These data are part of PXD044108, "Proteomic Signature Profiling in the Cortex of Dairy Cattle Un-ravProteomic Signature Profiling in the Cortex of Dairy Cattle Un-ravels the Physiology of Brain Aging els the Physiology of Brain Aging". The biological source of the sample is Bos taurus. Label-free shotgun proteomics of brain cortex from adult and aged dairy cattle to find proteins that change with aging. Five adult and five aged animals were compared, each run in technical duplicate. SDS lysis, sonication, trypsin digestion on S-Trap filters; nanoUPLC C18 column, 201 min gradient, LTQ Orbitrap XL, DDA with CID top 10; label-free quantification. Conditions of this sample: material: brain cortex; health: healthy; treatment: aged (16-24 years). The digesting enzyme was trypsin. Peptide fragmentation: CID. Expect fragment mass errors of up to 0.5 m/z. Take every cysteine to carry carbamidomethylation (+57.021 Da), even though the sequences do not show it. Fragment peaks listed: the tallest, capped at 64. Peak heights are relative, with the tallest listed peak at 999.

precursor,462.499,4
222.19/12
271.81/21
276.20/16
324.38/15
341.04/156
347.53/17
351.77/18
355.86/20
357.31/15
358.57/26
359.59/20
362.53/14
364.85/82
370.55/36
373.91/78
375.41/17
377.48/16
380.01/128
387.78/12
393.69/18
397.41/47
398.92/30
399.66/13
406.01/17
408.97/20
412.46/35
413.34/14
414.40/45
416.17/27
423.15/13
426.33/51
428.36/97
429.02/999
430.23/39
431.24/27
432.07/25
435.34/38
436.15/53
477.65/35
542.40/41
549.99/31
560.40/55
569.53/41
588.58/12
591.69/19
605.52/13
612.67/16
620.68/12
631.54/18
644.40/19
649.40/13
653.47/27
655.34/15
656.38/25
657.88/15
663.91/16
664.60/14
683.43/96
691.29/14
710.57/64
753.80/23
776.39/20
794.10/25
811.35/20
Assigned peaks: 380.01 b10^3 | 428.36 y4-NH3 | 364.85 b6^2 | 710.57 y7 | 542.40 y5 | 569.53 b10^2 | 653.47 b12^2
Peptide call: HEARPHPQPSPAPAVQK, probability 98%
Modified residues: none
Formula: C81H127N27O23
Explained intensity: 16%
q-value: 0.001
Protein match: Bassoon presynaptic cytomatrix protein (BSN, E1BMN9)
Organism: Bos taurus
Order not fixed by the main ion series: H1-H6, P7-S10, P11-A12, P13-K17